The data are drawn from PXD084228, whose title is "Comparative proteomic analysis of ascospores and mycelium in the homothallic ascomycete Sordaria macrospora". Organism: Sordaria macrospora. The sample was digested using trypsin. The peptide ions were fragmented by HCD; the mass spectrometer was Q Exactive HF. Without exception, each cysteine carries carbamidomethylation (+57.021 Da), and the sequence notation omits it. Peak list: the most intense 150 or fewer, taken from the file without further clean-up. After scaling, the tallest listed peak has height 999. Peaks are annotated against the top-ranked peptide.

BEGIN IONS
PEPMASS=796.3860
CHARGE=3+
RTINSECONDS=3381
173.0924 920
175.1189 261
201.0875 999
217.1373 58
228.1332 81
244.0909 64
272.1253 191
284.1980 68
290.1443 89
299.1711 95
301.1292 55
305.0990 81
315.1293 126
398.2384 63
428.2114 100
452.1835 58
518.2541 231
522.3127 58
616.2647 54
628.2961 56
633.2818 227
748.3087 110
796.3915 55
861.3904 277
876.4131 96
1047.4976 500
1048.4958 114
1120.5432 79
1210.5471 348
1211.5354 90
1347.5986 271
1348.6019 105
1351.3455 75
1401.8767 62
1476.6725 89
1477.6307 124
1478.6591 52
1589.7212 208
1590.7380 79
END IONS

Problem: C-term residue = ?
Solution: Arginine, R.

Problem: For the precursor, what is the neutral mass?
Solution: In daltons, 2386.136, from (m/z − 1.00728) × 3.

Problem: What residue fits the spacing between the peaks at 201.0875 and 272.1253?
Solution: The two peaks differ by 71.0378; this matches alanine (A), residue mass 71.0371.

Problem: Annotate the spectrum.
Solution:
y1	175.12
y2	290.14
y4	518.25
y5	633.28
y6	748.31
y7	861.39
y9	1047.50
y10	1210.55
y11	1347.60
y12	1476.67
y13	1589.72
b2	201.09
b3	272.13
b6	628.30
y5-NH3	616.26
a2	173.09
NL internal	228.13
EN internal	244.09
LAV internal	284.20
NLA internal	299.17
HY internal	301.13
AEN internal	315.13
NLAV internal	398.24
AENL internal	428.21
y9 13C	1048.50
y11 13C	1348.60
y13 13C	1590.74

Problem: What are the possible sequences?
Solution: AEAENLAVIEHYSVLDDVEDR
Reliability: 99%

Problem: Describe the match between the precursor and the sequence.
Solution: m/z calculated: 796.3836. Resulting error: +3.1 ppm.

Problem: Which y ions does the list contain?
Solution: y1, y2, y4, y5, y6, y7, y9, y10, y11, y12 and y13.